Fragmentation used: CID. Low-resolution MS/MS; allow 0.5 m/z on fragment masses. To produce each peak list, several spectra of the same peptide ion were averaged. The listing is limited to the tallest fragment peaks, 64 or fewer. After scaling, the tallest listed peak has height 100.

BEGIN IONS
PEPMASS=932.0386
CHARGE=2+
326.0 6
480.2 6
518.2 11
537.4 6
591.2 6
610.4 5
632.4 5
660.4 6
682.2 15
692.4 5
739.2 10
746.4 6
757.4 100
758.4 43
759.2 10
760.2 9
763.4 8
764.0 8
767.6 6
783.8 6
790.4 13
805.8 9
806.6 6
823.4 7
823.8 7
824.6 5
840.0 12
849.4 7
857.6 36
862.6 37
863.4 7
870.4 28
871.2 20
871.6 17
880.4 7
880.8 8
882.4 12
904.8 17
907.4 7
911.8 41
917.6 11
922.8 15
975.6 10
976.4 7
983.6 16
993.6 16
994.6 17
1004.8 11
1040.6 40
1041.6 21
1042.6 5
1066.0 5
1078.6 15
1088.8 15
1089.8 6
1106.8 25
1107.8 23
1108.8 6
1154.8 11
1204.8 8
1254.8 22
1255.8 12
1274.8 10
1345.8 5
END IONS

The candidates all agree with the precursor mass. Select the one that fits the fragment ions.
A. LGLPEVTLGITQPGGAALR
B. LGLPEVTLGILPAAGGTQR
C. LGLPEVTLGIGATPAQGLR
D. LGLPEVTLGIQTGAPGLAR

Which one? B, LGLPEVTLGILPAAGGTQR. Matching the b and y ions to the spectrum gives 8 for A, 14 for B, 8 for C and 8 for D.

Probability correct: 99%
Labelled peaks: y(5) (518.2) | y(7) (660.4) | b(7)-H2O (692.4) | y(8) (757.4) | y(8) isotope (758.4) | y(16)²⁺ (790.4) | b(8) (823.4) | b(9)-H2O (862.6) | b(9)-H2O isotope (863.4) | y(9) (870.4) | b(9) (880.4) | b(10)-H2O (975.6) | b(10)-H2O isotope (976.4) | y(10) (983.6) | b(10) (993.6) | y(11) (1040.6) | y(11) isotope (1041.6) | b(11) (1106.8) | y(13) (1254.8) | y(13) isotope (1255.8) | b(13) (1274.8) | b(14) (1345.8)